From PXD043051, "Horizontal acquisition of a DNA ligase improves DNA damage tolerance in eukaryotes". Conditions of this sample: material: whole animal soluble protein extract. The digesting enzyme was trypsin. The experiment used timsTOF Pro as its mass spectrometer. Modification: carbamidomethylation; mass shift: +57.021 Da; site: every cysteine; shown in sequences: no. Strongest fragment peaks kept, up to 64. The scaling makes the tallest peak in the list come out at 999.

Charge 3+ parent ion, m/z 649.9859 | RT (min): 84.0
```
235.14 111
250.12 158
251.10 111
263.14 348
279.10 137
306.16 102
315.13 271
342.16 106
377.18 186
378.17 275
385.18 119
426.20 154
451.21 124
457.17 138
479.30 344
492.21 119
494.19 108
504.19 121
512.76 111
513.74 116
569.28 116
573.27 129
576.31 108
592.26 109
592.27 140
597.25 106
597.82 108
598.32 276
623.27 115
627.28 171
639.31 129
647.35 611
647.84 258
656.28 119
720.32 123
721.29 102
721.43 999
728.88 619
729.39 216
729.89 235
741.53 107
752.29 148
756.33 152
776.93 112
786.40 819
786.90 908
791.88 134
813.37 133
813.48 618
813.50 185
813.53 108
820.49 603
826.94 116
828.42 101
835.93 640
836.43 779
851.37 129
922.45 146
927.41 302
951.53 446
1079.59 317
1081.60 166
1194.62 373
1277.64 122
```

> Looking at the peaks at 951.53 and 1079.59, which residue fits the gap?
Gap of 128.06 observed, consistent with residue mass 128.06 for glutamine (Q).

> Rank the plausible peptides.
#1 NYVDYVDQMVLEGFKK [0.99]

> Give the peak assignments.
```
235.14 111 ?
250.12 158 a2
251.10 111 DY-CO internal
263.14 348 YV internal
279.10 137 DY internal
306.16 102 ?
315.13 271 ?
342.16 106 ?
377.18 186 b3
378.17 275 YVD internal
385.18 119 ?
426.20 154 ?
451.21 124 ?
457.17 138 ?
479.30 344 y4
492.21 119 b4
494.19 108 ?
504.19 121 ?
512.76 111 ?
513.74 116 ?
569.28 116 ?
573.27 129 ?
576.31 108 ?
592.26 109 ?
592.27 140 ?
597.25 106 ?
597.82 108 y10²⁺
598.32 276 ?
623.27 115 ?
627.28 171 ?
639.31 129 ?
647.35 611 y11²⁺
647.84 258 ?
656.28 119 ?
720.32 123 ?
721.29 102 ?
721.43 999 y6
728.88 619 y12²⁺
729.39 216 ?
729.89 235 ?
741.53 107 ?
752.29 148 ?
756.33 152 ?
776.93 112 ?
786.40 819 y13²⁺
786.90 908 y13²⁺+i
791.88 134 ?
813.37 133 ?
813.48 618 ?
813.50 185 ?
813.53 108 ?
820.49 603 y7
826.94 116 y14-H2O²⁺
828.42 101 ?
835.93 640 y14²⁺
836.43 779 y14²⁺+i
851.37 129 b7-H2O
922.45 146 ?
927.41 302 ?
951.53 446 y8
1079.59 317 y9
1081.60 166 ?
1194.62 373 y10
1277.64 122 ?
```

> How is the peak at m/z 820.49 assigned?
Ion: y7. m/z: 820.49. Corresponds to the last 7 residues (VLEGFKK), charge 1+.

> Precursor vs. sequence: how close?
Theoretical m/z = 649.9889, thus error = -4.6 ppm.

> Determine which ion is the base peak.
What appears at m/z 721.43 is y6, namely the last 6 residues (LEGFKK), charge 1+.

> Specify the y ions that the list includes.
y4, y6, y7, y8, y9, y10, y11, y12, y13 and y14.